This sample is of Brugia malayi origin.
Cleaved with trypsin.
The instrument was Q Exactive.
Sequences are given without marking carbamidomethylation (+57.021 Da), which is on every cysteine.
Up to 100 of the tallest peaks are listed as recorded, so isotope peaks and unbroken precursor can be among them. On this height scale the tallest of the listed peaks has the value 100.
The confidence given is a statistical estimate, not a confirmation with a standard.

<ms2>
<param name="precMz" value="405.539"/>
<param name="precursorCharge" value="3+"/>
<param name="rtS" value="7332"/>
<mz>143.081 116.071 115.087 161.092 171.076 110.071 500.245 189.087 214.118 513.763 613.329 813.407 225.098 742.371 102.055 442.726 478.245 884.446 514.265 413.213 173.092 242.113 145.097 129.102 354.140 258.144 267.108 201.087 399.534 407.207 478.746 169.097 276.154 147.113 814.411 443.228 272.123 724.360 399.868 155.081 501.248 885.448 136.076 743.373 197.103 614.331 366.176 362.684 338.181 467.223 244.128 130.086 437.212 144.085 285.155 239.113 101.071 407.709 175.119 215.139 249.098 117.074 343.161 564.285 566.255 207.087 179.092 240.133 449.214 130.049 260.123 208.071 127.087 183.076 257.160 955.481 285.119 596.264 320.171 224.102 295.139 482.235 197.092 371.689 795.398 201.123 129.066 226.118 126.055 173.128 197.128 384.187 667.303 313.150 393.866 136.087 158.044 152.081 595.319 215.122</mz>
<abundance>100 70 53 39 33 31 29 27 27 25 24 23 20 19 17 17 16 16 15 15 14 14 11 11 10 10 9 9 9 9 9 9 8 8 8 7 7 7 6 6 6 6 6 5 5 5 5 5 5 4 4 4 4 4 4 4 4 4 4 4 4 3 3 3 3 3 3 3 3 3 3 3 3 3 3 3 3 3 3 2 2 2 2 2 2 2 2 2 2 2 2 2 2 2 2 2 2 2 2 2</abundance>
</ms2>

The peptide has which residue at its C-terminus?
K = lysine.

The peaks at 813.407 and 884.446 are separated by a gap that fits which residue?
The residue mass of alanine (A) is 71.037, which matches the gap of 71.039.

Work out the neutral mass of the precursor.
1213.595 Da [(m/z − 1.00728) × 3].

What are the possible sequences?
STAAAAEISHEK
Match confidence: 99%

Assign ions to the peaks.
147.113 y1 +K, 276.154 y2 +E, 413.213 y3 +H, 500.245 y4 +S, 613.329 y5 +I, 742.371 y6 +E, 371.689 y6²⁺, 813.407 y7 +A, 407.207 y7²⁺, 884.446 y8 +A, 442.726 y8²⁺, 955.481 y9 +A, 478.245 y9²⁺, 513.763 y10²⁺ +A, 564.285 y11²⁺ +T, 189.087 b2 +ST, 260.123 b3 +A, 129.102 y1-H2O, 130.086 y1-NH3, 258.144 y2-H2O, 482.235 y4-H2O, 595.319 y5-H2O, 724.360 y6-H2O, 362.684 y6-H2O²⁺, 795.398 y7-H2O, 171.076 b2-H2O, 242.113 b3-H2O, 313.150 b4-H2O, 384.187 b5-H2O, 161.092 a2, 399.534 parent-H2O³⁺, 115.087 internal AA-CO, 143.081 internal AA, 145.097 internal TA-CO, 155.081 internal TA-H2O, 173.092 internal TA, 173.128 internal IS-CO, 183.076 internal AE-H2O, 197.103 internal SH-CO, 201.087 internal AE, 201.123 internal IS, 207.087 internal SH-H2O, 214.118 internal AAA, 225.098 internal SH, 226.118 internal TAA-H2O, 239.113 internal HE-CO, 244.128 internal TAA, 249.098 internal HE-H2O, 267.108 internal HE, 272.123 internal AAE, 285.155 internal AAAA, 320.171 internal ISH-H2O, 338.181 internal ISH, 343.161 internal AAAE, 354.140 internal SHE, 467.223 internal EISH, 102.055 E immonium, 110.071 H immonium, 144.085 internal AA iso1, 215.122 internal AAA iso1, 399.868 parent-H2O³⁺ iso1, 407.709 y7²⁺ iso1, 443.228 y8²⁺ iso1, 478.746 y9²⁺ iso1, 501.248 y4 iso1, 514.265 y10²⁺ iso1, 614.331 y5 iso1, 743.373 y6 iso1, 814.411 y7 iso1, 885.448 y8 iso1